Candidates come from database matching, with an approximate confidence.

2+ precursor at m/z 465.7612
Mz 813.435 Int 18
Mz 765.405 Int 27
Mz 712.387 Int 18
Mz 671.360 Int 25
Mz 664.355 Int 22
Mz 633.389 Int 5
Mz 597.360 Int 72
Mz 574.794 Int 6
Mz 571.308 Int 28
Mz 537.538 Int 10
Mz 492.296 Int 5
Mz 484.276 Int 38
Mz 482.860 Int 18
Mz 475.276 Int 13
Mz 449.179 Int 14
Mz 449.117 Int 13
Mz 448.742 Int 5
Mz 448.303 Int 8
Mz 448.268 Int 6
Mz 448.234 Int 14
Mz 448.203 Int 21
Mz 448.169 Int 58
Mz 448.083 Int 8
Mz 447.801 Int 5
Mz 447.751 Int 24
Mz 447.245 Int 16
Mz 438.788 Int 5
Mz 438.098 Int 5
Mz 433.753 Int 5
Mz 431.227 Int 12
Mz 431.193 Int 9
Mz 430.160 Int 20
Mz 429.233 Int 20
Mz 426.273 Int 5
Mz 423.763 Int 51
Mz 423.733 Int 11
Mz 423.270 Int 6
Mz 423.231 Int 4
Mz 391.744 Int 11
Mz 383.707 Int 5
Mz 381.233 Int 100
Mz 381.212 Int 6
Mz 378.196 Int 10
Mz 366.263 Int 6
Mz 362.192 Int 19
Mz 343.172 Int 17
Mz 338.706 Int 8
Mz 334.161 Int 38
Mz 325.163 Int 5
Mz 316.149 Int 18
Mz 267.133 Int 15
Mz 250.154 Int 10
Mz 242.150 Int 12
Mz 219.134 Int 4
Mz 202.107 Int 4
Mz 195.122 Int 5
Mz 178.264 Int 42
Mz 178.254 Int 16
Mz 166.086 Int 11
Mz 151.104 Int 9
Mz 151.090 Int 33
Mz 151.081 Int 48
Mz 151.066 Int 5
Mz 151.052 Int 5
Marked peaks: 219.134 -> y_2 | 334.161 -> y_3 | 447.245 -> y_4 | 242.150 -> b_2 | 484.276 -> b_4 | 597.360 -> b_5 | 712.387 -> b_6 | 813.435 -> b_7 | 316.149 -> y_3-H2O | 429.233 -> y_4-H2O | 671.360 -> y_6-H2O
Best hit: IQLELDTV
Match confidence: more likely than not, 80%
Next best: LEQLLDSI (less likely, 10%)
Measured neutral mass: 929.508 Da

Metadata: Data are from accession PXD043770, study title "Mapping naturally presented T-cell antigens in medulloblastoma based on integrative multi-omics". The sample material stems from Homo sapiens. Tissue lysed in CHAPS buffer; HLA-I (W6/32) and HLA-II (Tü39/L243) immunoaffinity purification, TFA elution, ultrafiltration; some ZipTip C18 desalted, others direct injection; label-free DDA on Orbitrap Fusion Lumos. Sample conditions: material: brain tumor tissue; clinical group: medulloblastoma; extract: HLA class I immunoprecipitation (W6/32). Keep in mind that nobody digested this sample with a protease before measuring it. The spectra come from Orbitrap Fusion Lumos, and fragmentation was by CID.